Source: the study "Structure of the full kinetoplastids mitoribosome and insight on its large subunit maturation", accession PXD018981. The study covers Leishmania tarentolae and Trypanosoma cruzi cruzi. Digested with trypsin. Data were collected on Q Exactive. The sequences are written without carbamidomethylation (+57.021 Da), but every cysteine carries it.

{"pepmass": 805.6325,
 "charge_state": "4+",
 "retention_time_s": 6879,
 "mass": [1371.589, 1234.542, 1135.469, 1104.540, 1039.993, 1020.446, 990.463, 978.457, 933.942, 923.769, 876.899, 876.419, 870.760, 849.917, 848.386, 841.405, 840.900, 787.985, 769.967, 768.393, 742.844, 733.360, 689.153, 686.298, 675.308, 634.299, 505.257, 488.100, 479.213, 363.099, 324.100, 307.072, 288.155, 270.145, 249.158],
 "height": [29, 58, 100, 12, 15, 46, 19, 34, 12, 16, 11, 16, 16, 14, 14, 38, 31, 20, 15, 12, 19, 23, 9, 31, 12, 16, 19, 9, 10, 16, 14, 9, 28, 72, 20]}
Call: SSIYCSDLSKVNNAPVLHVN(deam)GDDVEACVR
Confidence in the match: 99%
Mods: deamidation on N20 | Chemical formula: C134H215N39O49S2 | Intensity explained: 72% | Backbone bonds with an ion: 16 of 28 | Neutral mass: 3218.501 Da | Stretches of unproven order: S1-I3, C5-S6, D7-K10, P15-V16, G21-D22, A26-R29
Peak identities: 505.257 is y4 | 634.299 is y5 +E | 733.360 is y6 +V | 848.386 is y7 +D | 1020.446 is y9 +GD | 1135.469 is y10 +N(deam) | 1234.542 is y11 +V | 1371.589 is y12 +H | 686.298 is y12(2+) | 742.844 is y13(2+) +L | 840.900 is y15(2+) +PV | 876.419 is y16(2+) +A | 990.463 is y18(2+) +NN | 1039.993 is y19(2+) +V | 841.405 is y23(3+) | 923.769 is y25(3+) +CS | 288.155 is b3 +SSI | 270.145 is b3-18 | 324.100 is int YC